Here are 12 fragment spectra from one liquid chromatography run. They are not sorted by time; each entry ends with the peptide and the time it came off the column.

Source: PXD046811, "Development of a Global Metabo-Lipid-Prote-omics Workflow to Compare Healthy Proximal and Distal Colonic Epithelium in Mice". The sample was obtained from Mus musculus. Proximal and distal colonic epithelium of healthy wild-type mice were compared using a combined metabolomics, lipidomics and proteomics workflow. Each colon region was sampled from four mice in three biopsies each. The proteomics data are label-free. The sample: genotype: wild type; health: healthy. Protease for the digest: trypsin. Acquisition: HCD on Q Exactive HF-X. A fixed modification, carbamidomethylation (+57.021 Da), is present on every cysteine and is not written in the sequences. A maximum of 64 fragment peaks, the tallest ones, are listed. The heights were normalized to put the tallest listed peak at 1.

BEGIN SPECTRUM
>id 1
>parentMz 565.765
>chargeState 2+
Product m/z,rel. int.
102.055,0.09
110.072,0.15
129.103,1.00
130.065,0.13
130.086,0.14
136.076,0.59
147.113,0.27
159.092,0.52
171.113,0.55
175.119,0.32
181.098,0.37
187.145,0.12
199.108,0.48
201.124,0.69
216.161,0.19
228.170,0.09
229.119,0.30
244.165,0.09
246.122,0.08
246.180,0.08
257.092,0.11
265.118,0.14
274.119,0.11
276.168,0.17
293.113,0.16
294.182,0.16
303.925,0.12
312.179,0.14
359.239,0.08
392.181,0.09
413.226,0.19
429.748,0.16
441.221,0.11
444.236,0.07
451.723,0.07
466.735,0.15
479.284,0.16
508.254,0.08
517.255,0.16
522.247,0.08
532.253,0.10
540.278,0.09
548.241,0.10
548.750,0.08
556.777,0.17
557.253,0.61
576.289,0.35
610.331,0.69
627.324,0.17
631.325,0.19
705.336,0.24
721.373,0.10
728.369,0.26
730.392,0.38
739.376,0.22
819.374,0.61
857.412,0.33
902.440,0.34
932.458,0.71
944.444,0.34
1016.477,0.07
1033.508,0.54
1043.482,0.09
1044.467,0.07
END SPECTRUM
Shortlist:
1) WSETSVEHR (0.99)
Labelled peaks: 557.253 = parent-NH3++; 159.092 = immonium W; 944.444 = y8+; 857.412 = y7+; 175.119 = y1+; 728.369 = y6+; 627.324 = y5+; 110.072 = immonium H; 312.179 = y2+; 441.221 = y3+; 274.119 = b2+; 102.055 = immonium E; 246.122 = a2+
RT (min): 35.5

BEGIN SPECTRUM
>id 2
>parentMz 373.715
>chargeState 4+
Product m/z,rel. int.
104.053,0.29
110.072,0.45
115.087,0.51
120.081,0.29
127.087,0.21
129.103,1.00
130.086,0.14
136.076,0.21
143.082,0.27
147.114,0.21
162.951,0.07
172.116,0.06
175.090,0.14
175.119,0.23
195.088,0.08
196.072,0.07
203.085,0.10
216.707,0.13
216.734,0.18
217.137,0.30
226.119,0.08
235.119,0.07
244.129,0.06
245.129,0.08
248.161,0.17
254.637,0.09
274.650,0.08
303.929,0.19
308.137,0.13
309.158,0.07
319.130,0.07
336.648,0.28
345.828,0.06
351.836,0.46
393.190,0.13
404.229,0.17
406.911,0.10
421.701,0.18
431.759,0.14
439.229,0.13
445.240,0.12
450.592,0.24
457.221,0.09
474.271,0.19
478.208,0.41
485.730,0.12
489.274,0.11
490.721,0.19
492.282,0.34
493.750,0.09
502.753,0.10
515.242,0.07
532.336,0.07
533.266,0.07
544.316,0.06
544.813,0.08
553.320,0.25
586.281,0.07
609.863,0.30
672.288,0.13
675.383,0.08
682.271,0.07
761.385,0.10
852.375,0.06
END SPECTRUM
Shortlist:
1) AAMLKDNKKPFTK (0.99)
Labelled peaks: 129.103 = y1-H2O+; 115.087 = a2+; 492.282 = y4+; 609.863 = y10++; 120.081 = immonium F; 104.053 = immonium M; 143.082 = b2+; 553.320 = y9++; 450.592 = y11+++; 147.114 = y1+; 474.271 = y12+++; 248.161 = y2+; 130.086 = y1-NH3+; 431.759 = y7++; 489.274 = y8++; 406.911 = y10+++; 675.383 = y11++; 544.813 = y9-NH3++; 544.316 = y9-H2O++
RT (min): 30.3

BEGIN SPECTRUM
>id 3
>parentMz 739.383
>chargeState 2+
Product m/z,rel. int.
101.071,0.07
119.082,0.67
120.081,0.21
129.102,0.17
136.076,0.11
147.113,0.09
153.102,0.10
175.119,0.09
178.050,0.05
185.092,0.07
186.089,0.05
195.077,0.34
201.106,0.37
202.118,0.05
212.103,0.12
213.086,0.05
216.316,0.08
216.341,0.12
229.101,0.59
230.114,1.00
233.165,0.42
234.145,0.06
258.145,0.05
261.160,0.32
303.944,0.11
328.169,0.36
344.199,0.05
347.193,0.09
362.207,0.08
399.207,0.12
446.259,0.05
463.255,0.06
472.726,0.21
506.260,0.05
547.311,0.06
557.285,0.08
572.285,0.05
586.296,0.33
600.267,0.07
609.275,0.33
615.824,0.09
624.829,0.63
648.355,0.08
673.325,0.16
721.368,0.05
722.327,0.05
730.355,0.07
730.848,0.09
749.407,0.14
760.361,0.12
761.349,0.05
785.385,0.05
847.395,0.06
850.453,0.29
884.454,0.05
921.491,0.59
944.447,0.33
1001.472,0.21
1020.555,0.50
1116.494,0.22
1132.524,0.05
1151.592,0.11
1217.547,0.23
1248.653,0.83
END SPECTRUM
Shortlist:
1) TQPMVATTTTVAEK (0.99)
Labelled peaks: 230.114 = b2+; 1248.653 = y12+; 624.829 = y12++; 921.491 = y9+; 1020.555 = y10+; 328.169 = internal PMV; 850.453 = y8+; 129.102 = y1-H2O+; 749.407 = y7+; 212.103 = b2-H2O+; 399.207 = internal PMVA; 1151.592 = y11+; 347.193 = y3+; 147.113 = y1+; 615.824 = y12-H2O++; 648.355 = y6+; 101.071 = immonium Q; 547.311 = y5+; 213.086 = b2-NH3+; 258.145 = y2-H2O+; 446.259 = y4+; 202.118 = a2+
RT (min): 50.1

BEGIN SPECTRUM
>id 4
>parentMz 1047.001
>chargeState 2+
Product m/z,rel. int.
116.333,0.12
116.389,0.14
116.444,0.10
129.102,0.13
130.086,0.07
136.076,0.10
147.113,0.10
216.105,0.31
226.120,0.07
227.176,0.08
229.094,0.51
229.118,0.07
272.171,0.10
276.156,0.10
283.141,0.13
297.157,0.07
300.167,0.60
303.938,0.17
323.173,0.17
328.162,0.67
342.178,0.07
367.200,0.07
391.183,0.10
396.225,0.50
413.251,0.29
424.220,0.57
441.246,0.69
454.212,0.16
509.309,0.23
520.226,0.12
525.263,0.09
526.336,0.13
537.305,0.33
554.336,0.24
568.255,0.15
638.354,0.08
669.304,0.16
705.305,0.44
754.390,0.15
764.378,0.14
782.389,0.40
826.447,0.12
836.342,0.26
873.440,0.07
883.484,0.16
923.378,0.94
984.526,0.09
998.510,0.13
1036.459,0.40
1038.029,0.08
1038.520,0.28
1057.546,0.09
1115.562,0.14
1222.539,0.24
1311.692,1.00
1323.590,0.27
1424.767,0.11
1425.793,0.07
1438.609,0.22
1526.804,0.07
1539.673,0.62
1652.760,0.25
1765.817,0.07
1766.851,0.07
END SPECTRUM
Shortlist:
1) GGNVLITDTWISMGQEDEK (0.99)
Labelled peaks: 923.378 = y8+; 441.246 = b5+; 328.162 = b4+; 1539.673 = y13+; 300.167 = a4+; 424.220 = b5-NH3+; 229.094 = b3+; 705.305 = y6+; 1036.459 = y9+; 537.305 = b6-NH3+; 413.251 = a5+; 1323.590 = y11+; 836.342 = y7+; 1652.760 = y14+; 554.336 = b6+; 1222.539 = y10+; 1438.609 = y12+; 129.102 = y1-H2O+; 526.336 = a6+; 520.226 = y4+; 147.113 = y1+; 391.183 = y3+; 276.156 = y2+; 1057.546 = b10+; 638.354 = b7-NH3+; 227.176 = internal LI; 1765.817 = y15+; 130.086 = y1-NH3+
RT (min): 98.5

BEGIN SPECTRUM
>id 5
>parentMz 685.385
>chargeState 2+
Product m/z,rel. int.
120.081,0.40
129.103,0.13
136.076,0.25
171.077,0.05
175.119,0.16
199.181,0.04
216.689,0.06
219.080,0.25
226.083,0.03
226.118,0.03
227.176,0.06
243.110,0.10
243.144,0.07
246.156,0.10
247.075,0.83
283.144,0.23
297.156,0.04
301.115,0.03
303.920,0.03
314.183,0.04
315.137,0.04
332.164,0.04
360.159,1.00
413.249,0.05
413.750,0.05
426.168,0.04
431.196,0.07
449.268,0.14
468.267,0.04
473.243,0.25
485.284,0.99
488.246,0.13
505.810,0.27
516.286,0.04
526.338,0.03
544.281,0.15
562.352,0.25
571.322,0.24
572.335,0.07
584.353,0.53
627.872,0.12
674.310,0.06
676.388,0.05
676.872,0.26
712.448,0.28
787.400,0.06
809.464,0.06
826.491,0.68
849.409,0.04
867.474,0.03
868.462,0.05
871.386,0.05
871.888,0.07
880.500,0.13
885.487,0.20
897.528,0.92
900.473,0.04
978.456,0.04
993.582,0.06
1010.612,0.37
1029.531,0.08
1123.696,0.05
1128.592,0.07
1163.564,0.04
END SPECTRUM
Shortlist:
1) DMLLANKVPAAAR (0.99)
Labelled peaks: 360.159 = b3+; 485.284 = y5+; 897.528 = y9+; 247.075 = b2+; 826.491 = y8+; 584.353 = y6+; 1010.612 = y10+; 712.448 = y7+; 505.810 = y10++; 676.872 = parent-NH3++; 562.352 = y11++; 473.243 = b4+; 219.080 = a2+; 885.487 = b8+; 175.119 = y1+; 544.281 = b5+; 449.268 = y9++; 880.500 = y9-NH3+; 627.872 = y12++; 246.156 = y2+; 243.144 = internal NK; 809.464 = y8-NH3+; 227.176 = internal LL; 993.582 = y10-NH3+; 413.750 = y8++; 1123.696 = y11+; 413.249 = internal ANKV; 676.388 = parent-H2O++; 868.462 = b8-NH3+; 314.183 = internal ANK; 199.181 = internal LL-CO; 516.286 = a5+; 332.164 = a3+; 867.474 = b8-H2O+
Looks chimeric with: FYDANYDGKEYDPVEAR/3 at m/z 684.64, with 426.168 = b3+; 571.322 = y5+; 849.409 = y7+; 978.456 = y8+; 1163.564 = y10+
RT (min): 63.2

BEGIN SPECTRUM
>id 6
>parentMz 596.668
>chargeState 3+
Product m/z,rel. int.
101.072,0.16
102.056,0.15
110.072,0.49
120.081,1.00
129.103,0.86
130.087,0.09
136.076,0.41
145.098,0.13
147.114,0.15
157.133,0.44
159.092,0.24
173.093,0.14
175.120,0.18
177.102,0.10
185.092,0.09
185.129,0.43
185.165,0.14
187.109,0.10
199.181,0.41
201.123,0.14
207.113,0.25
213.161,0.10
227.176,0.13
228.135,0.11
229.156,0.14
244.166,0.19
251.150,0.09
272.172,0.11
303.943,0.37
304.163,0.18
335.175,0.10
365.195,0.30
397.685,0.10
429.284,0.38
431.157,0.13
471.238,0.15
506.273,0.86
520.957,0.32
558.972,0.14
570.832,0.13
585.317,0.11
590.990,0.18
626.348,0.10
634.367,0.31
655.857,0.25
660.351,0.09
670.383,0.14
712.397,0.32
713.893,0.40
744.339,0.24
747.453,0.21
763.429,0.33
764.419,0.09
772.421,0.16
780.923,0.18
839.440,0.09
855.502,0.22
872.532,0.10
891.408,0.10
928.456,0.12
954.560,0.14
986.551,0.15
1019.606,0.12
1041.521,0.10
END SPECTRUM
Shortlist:
1) LNHLSFSELLKPFSR (0.99)
Labelled peaks: 120.081 = immonium F; 506.273 = y4+; 110.072 = immonium H; 520.957 = y13+++; 712.397 = y12++; 634.367 = y5+; 365.195 = b3+; 655.857 = y11++; 747.453 = y6+; 590.990 = parent-NH3+++; 175.120 = y1+; 780.923 = y13++; 772.421 = y13-NH3++; 102.056 = immonium E; 558.972 = y14+++; 928.456 = b8+; 228.135 = b2+; 1041.521 = b9+
RT (min): 97.7

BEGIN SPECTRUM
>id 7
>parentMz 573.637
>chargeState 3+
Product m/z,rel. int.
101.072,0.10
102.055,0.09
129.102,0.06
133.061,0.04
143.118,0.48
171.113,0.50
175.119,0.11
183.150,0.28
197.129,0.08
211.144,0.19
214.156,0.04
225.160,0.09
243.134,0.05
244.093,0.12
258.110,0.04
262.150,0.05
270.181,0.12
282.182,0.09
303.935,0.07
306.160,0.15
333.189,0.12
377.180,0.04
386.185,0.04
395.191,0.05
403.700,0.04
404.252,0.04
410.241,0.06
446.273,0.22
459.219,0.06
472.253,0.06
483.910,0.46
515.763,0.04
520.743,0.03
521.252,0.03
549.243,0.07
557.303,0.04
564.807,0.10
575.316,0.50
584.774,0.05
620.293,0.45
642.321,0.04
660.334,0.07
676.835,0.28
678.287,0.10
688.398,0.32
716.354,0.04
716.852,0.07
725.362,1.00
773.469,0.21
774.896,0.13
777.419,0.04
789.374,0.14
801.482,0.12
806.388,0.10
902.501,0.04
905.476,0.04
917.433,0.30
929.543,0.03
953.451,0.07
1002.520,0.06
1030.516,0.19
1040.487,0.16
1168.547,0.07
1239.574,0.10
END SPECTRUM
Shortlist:
1) GIVPLAQSFKENEMR (0.99)
Labelled peaks: 725.362 = y12++; 171.113 = b2+; 143.118 = a2+; 483.910 = y12+++; 620.293 = y10++; 676.835 = y11++; 183.150 = internal PL-CO; 211.144 = internal PL; 1040.487 = y8+; 306.160 = y2+; 774.896 = y13++; 244.093 = internal EN; 270.181 = b3+; 175.119 = y1+; 1239.574 = y10+; 678.287 = y5+; 806.388 = y6+; 101.072 = immonium Q; 102.055 = immonium E; 282.182 = internal PLA; 197.129 = internal VP; 716.852 = y12-NH3++; 953.451 = y7+; 1168.547 = y9+; 549.243 = y4+; 410.241 = internal PLAQ; 584.774 = y9++; 716.354 = y12-H2O++; 403.700 = y6++; 520.743 = y8++
Looks chimeric with: SRVESTEQLIEIASR/3 at m/z 573.31, with 262.150 = y2+; 333.189 = y3+; 446.273 = y4+; 472.253 = b4+; 575.316 = y5+; 660.334 = b6+; 688.398 = y6+; 789.374 = b7+; 801.482 = y7+; 917.433 = b8+; 929.543 = y8+; 1030.516 = b9+
RT (min): 75.0

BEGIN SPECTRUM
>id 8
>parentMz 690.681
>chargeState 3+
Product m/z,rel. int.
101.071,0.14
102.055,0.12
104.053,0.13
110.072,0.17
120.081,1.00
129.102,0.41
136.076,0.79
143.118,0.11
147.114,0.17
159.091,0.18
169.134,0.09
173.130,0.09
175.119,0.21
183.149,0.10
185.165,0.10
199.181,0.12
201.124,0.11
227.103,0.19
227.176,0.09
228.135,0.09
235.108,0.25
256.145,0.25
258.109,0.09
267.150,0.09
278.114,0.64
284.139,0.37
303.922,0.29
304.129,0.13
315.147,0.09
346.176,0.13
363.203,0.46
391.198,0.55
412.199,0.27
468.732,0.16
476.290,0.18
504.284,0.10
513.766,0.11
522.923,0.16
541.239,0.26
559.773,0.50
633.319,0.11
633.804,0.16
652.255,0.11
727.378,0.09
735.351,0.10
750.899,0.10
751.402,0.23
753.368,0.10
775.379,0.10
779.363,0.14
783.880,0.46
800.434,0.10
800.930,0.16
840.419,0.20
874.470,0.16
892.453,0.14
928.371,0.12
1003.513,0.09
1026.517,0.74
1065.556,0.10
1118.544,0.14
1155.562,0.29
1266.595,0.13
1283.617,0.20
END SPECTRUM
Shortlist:
1) GGYILPWQEPAMNTHLSR (0.99)
Labelled peaks: 136.076 = immonium Y; 1026.517 = y9+; 278.114 = b3+; 391.198 = b4+; 783.880 = y13++; 363.203 = a4+; 1155.562 = y10+; 412.199 = internal PWQ; 541.239 = internal PWQE; 175.119 = y1+; 840.419 = y14++; 1283.617 = y11+; 476.290 = a5+; 159.091 = immonium W; 110.072 = immonium H; 633.804 = y11-NH3++; 101.071 = immonium Q; 1266.595 = y11-NH3+; 104.053 = immonium M; 102.055 = immonium E; 513.766 = y9++; 504.284 = b5+; 735.351 = y12++; 727.378 = y6+
RT (min): 89.0

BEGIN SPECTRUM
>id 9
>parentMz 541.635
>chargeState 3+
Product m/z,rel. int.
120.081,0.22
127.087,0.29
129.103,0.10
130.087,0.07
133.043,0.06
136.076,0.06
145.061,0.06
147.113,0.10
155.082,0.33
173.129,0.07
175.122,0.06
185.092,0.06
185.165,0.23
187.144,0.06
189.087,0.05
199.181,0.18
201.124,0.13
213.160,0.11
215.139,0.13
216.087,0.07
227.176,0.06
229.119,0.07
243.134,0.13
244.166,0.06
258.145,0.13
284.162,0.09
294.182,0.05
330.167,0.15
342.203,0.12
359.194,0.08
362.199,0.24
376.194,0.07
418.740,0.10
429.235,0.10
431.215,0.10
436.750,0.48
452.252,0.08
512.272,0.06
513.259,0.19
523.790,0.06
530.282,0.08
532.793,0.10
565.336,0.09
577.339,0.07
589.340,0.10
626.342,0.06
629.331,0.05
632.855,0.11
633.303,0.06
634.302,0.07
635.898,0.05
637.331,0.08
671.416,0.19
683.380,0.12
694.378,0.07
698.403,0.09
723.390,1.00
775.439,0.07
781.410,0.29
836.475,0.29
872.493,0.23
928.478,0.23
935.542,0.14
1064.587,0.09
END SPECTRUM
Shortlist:
1) SGITSLEVLPLHNSR (0.99)
Labelled peaks: 723.390 = y6+; 836.475 = y7+; 362.199 = y6++; 513.259 = y4+; 330.167 = internal SLE; 935.542 = y8+; 258.145 = b3+; 683.380 = y12++; 342.203 = internal LEV; 632.855 = y11++; 418.740 = y7++; 532.793 = y9++; 431.215 = internal TSLE; 429.235 = internal SLEV; 589.340 = y10++; 1064.587 = y9+; 359.194 = b4+; 376.194 = y3+; 523.790 = y9-H2O++; 626.342 = y5+; 175.122 = y1+; 145.061 = b2+
Looks chimeric with: GPFSEISAFK/2 at m/z 541.78, with 147.113 = y1+; 155.082 = b2+; 294.182 = y2+; 452.252 = y4+; 565.336 = y5+; 694.378 = y6+; 781.410 = y7+; 928.478 = y8+
RT (min): 83.1

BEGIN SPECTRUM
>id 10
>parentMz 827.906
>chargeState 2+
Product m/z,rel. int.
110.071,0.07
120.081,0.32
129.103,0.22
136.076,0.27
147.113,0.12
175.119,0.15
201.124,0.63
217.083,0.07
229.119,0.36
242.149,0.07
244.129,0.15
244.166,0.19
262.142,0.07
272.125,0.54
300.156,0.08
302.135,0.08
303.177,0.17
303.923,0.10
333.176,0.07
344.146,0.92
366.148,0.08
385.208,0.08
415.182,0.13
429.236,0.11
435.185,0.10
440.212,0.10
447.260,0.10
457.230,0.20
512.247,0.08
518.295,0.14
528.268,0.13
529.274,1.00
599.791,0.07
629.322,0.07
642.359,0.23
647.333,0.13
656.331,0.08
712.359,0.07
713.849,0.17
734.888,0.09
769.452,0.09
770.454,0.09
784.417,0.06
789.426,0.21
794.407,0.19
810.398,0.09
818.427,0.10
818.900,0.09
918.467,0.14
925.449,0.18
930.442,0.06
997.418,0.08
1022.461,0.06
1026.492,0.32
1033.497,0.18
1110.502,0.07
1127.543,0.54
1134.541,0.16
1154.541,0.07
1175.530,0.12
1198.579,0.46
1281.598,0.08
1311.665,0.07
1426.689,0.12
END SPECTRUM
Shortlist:
1) DIDLATTMFEAGKDK (0.99)
Labelled peaks: 344.146 = b3+; 201.124 = a2+; 1127.543 = y10+; 1198.579 = y11+; 229.119 = b2+; 120.081 = immonium F; 1026.492 = y9+; 129.103 = y1-H2O+; 457.230 = b4+; 794.407 = y7+; 925.449 = y8+; 713.849 = y13++; 244.129 = y2-H2O+; 518.295 = y5+; 647.333 = y6+; 528.268 = b5+; 1426.689 = y13+; 147.113 = y1+; 429.236 = a4+; 447.260 = y4+; 818.900 = parent-H2O++; 656.331 = y12++; 300.156 = internal DLA; 712.359 = b7-H2O+; 1311.665 = y12+; 599.791 = y11++; 629.322 = b6+; 262.142 = y2+
Looks chimeric with: DGVISVNKDSGQFTDEFLPEQR/3 at m/z 827.74, with 175.119 = y1+; 272.125 = b3+; 303.177 = y2+; 385.208 = b4+; 529.274 = y4+; 642.359 = y5+; 789.426 = y6+; 918.467 = y7+; 1033.497 = y8+; 1134.541 = y9+
RT (min): 86.6

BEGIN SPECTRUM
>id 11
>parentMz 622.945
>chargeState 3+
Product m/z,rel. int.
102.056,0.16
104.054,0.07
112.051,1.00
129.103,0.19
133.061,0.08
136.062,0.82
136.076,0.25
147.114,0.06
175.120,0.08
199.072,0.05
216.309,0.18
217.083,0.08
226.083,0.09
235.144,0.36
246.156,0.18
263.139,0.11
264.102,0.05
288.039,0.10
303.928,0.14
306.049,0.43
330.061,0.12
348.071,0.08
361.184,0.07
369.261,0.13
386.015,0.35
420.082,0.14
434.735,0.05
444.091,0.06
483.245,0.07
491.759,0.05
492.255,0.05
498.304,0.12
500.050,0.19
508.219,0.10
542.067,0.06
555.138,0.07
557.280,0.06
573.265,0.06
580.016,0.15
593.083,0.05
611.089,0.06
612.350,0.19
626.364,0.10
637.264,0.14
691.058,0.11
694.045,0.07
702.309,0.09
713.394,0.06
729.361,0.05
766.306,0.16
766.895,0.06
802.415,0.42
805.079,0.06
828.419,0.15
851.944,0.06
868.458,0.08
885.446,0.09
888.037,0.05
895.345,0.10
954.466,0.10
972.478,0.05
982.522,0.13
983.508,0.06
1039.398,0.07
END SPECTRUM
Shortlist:
1) RVIENTDGSEEEM[+15.9949]DAR (0.99)
Labelled peaks: 612.350 = b5+; 246.156 = y2+; 766.306 = y6+; 102.056 = immonium E; 828.419 = b7+; 637.264 = y5+; 369.261 = b3+; 498.304 = b4+; 895.345 = y7+; 954.466 = b9-H2O+; 508.219 = y4+; 885.446 = b8+; 702.309 = y6-CH4SO+; 175.120 = y1+; 361.184 = y3+; 1039.398 = y9+; 104.054 = immonium M; 573.265 = y5-CH4SO+; 713.394 = b6+; 972.478 = b9+
RT (min): 31.5

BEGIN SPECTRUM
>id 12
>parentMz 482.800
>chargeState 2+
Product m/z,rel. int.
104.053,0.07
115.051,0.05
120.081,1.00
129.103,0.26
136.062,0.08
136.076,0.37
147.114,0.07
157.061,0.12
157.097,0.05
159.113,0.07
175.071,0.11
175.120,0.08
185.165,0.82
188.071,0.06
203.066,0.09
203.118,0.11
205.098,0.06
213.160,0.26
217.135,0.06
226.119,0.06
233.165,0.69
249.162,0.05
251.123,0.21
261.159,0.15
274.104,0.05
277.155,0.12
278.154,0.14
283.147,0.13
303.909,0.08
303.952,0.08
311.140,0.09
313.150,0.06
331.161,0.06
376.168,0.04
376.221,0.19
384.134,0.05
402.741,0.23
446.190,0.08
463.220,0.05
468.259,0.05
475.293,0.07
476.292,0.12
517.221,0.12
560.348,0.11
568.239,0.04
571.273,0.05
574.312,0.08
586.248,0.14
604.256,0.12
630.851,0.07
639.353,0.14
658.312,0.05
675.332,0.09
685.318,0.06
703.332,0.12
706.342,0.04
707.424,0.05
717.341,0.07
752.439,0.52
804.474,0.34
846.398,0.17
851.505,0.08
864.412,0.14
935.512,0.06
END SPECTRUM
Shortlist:
1) LVLYVVMK (0.99)
Labelled peaks: 185.165 = a2+; 752.439 = y6+; 136.076 = immonium Y; 129.103 = y1-H2O+; 213.160 = b2+; 376.221 = internal VLY; 639.353 = y5+; 278.154 = y2+; 476.292 = y4+; 851.505 = y7+; 475.293 = internal VLYV; 104.053 = immonium M; 147.114 = y1+
Looks chimeric with: SDYFMPFSIGKR/3 at m/z 483.24, with 175.120 = y1+; 203.066 = b2+; 560.348 = y5+; 707.424 = y6+; 804.474 = y7+; 935.512 = y8+
RT (min): 87.2